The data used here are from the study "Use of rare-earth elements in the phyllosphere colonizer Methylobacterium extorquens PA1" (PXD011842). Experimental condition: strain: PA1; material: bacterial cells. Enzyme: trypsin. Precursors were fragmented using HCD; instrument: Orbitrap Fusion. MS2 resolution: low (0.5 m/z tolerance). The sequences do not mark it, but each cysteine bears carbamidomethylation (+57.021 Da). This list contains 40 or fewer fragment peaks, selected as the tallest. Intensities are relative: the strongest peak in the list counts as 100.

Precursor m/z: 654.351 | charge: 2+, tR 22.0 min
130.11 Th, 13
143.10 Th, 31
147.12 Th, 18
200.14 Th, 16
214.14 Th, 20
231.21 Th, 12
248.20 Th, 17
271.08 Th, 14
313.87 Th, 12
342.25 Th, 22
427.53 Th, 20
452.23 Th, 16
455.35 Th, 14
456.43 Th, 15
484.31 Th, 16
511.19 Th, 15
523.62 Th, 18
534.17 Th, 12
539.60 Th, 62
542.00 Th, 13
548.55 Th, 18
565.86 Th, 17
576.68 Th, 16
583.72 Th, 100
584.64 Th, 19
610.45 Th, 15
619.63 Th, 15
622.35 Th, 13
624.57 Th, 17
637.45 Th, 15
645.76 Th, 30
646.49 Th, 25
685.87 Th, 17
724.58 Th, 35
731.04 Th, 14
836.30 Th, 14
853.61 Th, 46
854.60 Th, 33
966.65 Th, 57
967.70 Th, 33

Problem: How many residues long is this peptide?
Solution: Number of residues: 13.

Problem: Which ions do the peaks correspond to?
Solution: 147.12 -> y1, 248.20 -> y2, 452.23 -> y4, 724.58 -> y7, 853.61 -> y8, 966.65 -> y9, 583.72 -> y11^2+, 143.10 -> b2, 214.14 -> b3, 342.25 -> b4, 455.35 -> b5, 130.11 -> y1-17, 231.21 -> y2-17, 645.76 -> parent-18^2+, 967.70 -> y9 iso1

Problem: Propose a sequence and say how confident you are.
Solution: AAAQLEGSKGFTK
Reliability: 0.99
Not ruled out: n/a

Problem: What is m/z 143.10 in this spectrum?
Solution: The peak at m/z 143.10 is assigned to b2, which represents the first 2 residues (AA), charge 1+.

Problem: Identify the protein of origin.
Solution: Phosphoribosylamine--glycine ligase (purD, A0AAX3WDQ7), residues 100 to 112.

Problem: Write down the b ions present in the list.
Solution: b2, b3, b4 and b5.